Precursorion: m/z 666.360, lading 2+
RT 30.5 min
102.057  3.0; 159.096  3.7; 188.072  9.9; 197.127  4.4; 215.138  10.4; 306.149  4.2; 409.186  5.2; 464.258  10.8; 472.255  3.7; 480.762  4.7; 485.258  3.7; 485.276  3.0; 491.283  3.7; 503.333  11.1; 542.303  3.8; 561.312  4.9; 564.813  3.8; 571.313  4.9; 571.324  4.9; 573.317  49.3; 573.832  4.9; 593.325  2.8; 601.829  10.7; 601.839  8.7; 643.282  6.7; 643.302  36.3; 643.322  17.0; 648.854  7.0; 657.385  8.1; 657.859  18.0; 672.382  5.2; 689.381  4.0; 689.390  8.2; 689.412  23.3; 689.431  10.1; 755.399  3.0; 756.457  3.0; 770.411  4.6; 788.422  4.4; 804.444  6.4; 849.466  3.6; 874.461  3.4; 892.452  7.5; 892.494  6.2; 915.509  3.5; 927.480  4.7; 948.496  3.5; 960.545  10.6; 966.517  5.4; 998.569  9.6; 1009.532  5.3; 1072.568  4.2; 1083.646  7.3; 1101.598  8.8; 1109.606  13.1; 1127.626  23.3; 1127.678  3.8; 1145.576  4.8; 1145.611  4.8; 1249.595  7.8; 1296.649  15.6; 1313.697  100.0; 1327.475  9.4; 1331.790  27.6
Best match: ELERDKRVTW (0.99)
Calculated mass: 1330.6993 Da | Backbone bonds with an ion: 8 of 9 | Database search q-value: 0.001 | Organism: Homo sapiens | Residues the ladder does not order: L2-E3
Identified fragments: 102.06 = a1; 215.14 = a2; 306.15 = y2; 464.26 = b7++; 472.26 = y7-NH3++; 561.31 = y4; 593.33 = y9-NH3++; 601.84 = y9++; 643.30 = b5; 657.86 = precursor-NH3++; 672.38 = y5-NH3; 689.41 = y5; 804.44 = y6; 960.55 = y7; 1072.57 = y8-NH3; 1109.61 = b9-H2O; 1127.63 = b9

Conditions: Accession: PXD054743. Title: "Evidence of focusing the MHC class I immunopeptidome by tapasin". In terms of species, the sample is from Homo sapiens. Experimental condition: strain: LCL 721.220; material: B-lymphoblast cell line; genotype: HLA-B*44:05 with tapasin; extract: MHC class I immunoaffinity purified peptides, acid eluted; fraction: 4. No enzymatic digestion preceded the measurement of these peptides. Run on TripleTOF 5600.